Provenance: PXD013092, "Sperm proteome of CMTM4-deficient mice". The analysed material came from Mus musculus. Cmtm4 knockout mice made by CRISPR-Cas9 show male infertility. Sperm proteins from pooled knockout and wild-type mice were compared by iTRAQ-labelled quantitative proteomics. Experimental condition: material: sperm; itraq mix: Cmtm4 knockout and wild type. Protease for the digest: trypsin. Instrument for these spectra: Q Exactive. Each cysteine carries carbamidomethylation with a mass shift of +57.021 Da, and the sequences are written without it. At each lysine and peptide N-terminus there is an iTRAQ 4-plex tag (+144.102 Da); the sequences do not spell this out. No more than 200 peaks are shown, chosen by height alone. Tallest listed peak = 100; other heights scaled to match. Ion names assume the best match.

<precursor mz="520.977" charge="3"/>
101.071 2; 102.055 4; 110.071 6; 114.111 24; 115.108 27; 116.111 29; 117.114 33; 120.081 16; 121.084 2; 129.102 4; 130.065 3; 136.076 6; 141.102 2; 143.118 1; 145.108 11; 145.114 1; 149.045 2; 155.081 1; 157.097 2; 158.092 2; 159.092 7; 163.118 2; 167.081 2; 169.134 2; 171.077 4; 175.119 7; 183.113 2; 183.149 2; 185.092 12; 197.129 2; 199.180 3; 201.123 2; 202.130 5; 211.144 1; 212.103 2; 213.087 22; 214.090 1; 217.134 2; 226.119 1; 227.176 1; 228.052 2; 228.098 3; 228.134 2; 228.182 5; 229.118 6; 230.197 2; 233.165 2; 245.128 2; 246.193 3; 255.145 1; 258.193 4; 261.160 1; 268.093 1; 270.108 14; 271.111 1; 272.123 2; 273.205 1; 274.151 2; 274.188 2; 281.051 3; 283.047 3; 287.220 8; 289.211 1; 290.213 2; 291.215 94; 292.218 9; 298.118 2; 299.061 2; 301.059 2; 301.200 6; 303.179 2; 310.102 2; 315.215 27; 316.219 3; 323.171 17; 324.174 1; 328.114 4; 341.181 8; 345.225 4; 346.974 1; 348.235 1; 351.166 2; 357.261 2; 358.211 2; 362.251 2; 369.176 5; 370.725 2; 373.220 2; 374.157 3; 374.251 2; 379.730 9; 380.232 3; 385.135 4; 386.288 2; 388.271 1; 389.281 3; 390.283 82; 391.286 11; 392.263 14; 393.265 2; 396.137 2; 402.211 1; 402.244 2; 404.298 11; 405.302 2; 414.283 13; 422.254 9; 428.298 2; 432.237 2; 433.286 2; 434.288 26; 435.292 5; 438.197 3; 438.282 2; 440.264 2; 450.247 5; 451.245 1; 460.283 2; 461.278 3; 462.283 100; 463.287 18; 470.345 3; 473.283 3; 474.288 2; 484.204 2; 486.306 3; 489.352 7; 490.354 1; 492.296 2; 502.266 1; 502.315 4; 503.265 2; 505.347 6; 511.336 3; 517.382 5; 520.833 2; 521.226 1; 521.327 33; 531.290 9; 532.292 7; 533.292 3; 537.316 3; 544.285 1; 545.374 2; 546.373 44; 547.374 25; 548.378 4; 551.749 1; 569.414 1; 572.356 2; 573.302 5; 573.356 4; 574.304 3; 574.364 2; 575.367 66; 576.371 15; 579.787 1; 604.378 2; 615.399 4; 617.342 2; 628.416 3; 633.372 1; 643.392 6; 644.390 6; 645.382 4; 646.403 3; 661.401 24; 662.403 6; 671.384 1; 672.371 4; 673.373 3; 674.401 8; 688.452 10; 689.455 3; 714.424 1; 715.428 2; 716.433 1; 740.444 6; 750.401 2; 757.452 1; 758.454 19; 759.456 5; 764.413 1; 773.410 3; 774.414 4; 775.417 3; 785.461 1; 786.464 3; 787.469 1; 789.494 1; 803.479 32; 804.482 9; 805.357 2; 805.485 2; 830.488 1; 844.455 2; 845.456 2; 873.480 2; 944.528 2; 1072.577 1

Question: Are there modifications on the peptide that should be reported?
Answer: Yes, the peptide is modified: deamidation on N8.

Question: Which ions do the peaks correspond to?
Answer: 114.111 = reporter, 115.108 = reporter, 116.111 = reporter, 117.114 = reporter, 120.081 = imm F, 121.084 = imm F M+1, 129.102 = GV-CO internal, 145.108 = intact tag, 157.097 = GV internal, 185.092 = DP-CO internal, 199.180 = II-CO internal, 201.123 = ID-CO internal, 202.130 = b1, 213.087 = DP internal, 214.090 = DP internal M+1, 227.176 = II internal, 229.118 = ID internal, 233.165 = LF-CO internal, 261.160 = LF internal, 270.108 = PN(+0.98)G internal, 271.111 = PN(+0.98)G internal M+1, 272.123 = N(+0.98)GV internal, 273.205 = y1-H2O, 274.188 = y1-NH3, 287.220 = a2, 291.215 = y1, 292.218 = y1 M+1, 315.215 = b2, 316.219 = b2 M+1, 328.114 = DPN(+0.98) internal, 369.176 = PN(+0.98)GV internal, 379.730 = y6^2, 380.232 = y6^2 M+1, 385.135 = DPN(+0.98)G internal, 390.283 = y2, 391.286 = y2 M+1, 434.288 = a3, 435.292 = a3 M+1, 462.283 = b3, 463.287 = b3 M+1, 489.352 = y3, 490.354 = y3 M+1, 546.373 = y4, 547.374 = a4, 548.378 = a4 M+1, 575.367 = b4, 576.371 = b4 M+1, 661.401 = y5, 662.403 = y5 M+1, 688.452 = b5, 689.455 = b5 M+1, 758.454 = y6, 759.456 = y6 M+1, 785.461 = b6-H2O, 803.479 = b6, 804.482 = b6 M+1, 805.485 = b6 M+2, 873.480 = y7, 1072.577 = b9

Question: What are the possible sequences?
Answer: GLFIIDPN(+0.98)GVVK
Posterior probability: 0.99
Other candidates: none

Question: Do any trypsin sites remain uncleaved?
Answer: It has none.

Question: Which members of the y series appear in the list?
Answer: y1, y2, y3, y4, y5, y6 and y7.